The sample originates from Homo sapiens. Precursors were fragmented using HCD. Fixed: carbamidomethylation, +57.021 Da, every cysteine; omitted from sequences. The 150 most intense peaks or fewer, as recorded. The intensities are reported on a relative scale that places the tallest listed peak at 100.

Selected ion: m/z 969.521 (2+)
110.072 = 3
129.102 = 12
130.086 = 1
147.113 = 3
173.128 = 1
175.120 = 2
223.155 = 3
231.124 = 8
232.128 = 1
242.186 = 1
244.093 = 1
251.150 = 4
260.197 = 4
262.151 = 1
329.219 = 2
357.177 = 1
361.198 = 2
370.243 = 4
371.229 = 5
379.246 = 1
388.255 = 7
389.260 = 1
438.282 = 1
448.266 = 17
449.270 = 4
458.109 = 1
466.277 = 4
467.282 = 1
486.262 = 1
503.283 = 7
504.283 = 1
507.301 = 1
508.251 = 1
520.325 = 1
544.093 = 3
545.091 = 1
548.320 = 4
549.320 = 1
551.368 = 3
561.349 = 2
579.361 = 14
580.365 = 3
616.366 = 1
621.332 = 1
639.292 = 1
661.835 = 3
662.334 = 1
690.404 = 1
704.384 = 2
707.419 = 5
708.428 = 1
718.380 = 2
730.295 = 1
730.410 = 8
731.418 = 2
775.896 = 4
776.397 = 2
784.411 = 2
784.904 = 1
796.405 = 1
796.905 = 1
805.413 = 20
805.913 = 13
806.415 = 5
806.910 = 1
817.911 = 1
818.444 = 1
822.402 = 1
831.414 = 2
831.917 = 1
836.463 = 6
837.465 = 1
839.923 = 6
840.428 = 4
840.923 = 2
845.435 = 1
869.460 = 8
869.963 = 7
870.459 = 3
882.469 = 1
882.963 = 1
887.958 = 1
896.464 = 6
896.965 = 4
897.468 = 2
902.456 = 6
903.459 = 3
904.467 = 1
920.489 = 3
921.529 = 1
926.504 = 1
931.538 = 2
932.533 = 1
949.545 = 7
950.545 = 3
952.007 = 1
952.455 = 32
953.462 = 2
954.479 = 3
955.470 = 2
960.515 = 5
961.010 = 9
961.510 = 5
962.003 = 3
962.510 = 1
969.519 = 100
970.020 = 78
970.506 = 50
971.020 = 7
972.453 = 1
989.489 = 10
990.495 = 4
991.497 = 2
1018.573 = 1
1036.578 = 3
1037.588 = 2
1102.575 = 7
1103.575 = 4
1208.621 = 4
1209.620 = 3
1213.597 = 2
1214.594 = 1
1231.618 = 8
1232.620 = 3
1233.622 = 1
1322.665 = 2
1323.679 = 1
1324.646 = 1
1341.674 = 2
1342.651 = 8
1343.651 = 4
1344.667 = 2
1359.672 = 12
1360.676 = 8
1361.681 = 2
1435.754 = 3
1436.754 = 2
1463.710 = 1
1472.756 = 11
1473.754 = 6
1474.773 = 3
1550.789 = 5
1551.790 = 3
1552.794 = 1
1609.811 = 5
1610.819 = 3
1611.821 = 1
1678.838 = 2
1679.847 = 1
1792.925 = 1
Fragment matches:
| m/z | ion |
|---|---|
| 969.519 | precursor(2+) |
| 970.020 | precursor(2+) 13C |
| 805.413 | y14(2+) |
| 448.266 | b4-18 |
| 579.361 | b5 |
| 805.913 | y14(2+) 13C |
| 129.102 | y1-18 |
| 1359.672 | y12 |
| 1472.756 | y13 |
| 989.489 | y9 |
| 961.010 | precursor-17(2+) |
| 730.410 | y6 |
| 1360.676 | y12 13C |
| 1231.618 | y11 |
| 869.460 | y15(2+) |
| 1342.651 | y12-17 |
| 1102.575 | y10 |
| 869.963 | y15(2+) 13C |
| 949.545 | b8 |
| 503.283 | y4 |
| 388.255 | y3 |
| 839.923 | b15(2+) |
| 1473.754 | y13 13C |
| 896.464 | b16(2+) |
| 836.463 | b7 |
| 902.456 | y8 |
| 1550.789 | b14 |
| 961.510 | precursor-17(2+) 13C |
| 707.419 | b6 |
| 960.515 | precursor-18(2+) |
| 1609.811 | y14 |
| 806.415 | y14(2+) 13C2 |
| 371.229 | y3-17 |
| 840.428 | b15(2+) 13C |
| 990.495 | y9 13C |
| 251.150 | internal-HI |
| 1343.651 | y12-17 13C |
| 896.965 | b16(2+) 13C |
| 466.277 | b4 |
| 775.896 | b14(2+) |
| 1103.575 | y10 13C |
| 370.243 | y3-18 |
| 260.197 | y2 |
| 1208.621 | b11 |
| 449.270 | b4-18 13C |
| 1551.790 | b14 13C |
| 223.155 | internal-HI-28 |
| 580.365 | b5 13C |
| 1232.620 | y11 13C |
| 1036.578 | b9 |
| 950.545 | b8 13C |
| 147.113 | y1 |
| 1610.819 | y14 13C |
| 551.368 | a5 |
| 870.459 | y15(2+) 13C2 |
| 661.835 | b12(2+) |
| 903.459 | y8 13C |
| 110.072 | immonium H |
| 1209.620 | b11 13C |
| 1435.754 | b13 |
| 776.397 | b14(2+) 13C |
| 731.418 | y6 13C |
| 1678.838 | b15 |
| 840.923 | b15(2+) 13C2 |
| 561.349 | b5-18 |
| 1322.665 | b12 |
| 1361.681 | y12 13C2 |
| 1436.754 | b13 13C |
| 897.468 | b16(2+) 13C2 |
| 329.219 | b3 |
| 718.380 | b13(2+) |
| 991.497 | y9 13C2 |
| 831.414 | b15-17(2+) |
| 1341.674 | y12-18 |
| 1037.588 | b9 13C |
| 931.538 | b8-18 |
| 1213.597 | y11-18 |
| 504.283 | y4 13C |
| 616.366 | y5 |
| 244.093 | internal-DQ |
| 1323.679 | b12 13C |
| 508.251 | internal-HIQE |
| 173.128 | a2 |
| 1611.821 | y14 13C2 |
| 1552.794 | b14 13C2 |
| 831.917 | b15-17(2+) 13C |
| 1679.847 | b15 13C |
| 1018.573 | b9-18 |
| 837.465 | b7 13C |
| 796.405 | y14-18(2+) |
| 932.533 | b8-18 13C |
| 887.958 | b16-17(2+) |
| 806.910 | y14(2+) 13C3 |
| 818.444 | b7-18 |
| 130.086 | y1-17 |
| 904.467 | y8 13C2 |
| 379.246 | internal-LKH |
| 708.428 | b6 13C |
| 845.435 | y7 |
| 1214.594 | y11-18 13C |
| 1233.622 | y11 13C2 |
| 438.282 | a4 |
| 507.301 | internal-KHIQ |
| 389.260 | y3 13C |
| 796.905 | y14-18(2+) 13C |
| 242.186 | y2-18 |
| 357.177 | internal-IDQ |
| 467.282 | b4 13C |
| 662.334 | b12(2+) 13C |
Candidate: SLKHIQELSGDNIDQIK
Confidence in the match: almost certain, 99%
Modified residues: none | Matched intensity: 80% | Protein: Uroporphyrinogen-III synthase (Mgu, P10746) | Location: 204-220 | Stretches of unproven order: S1-L2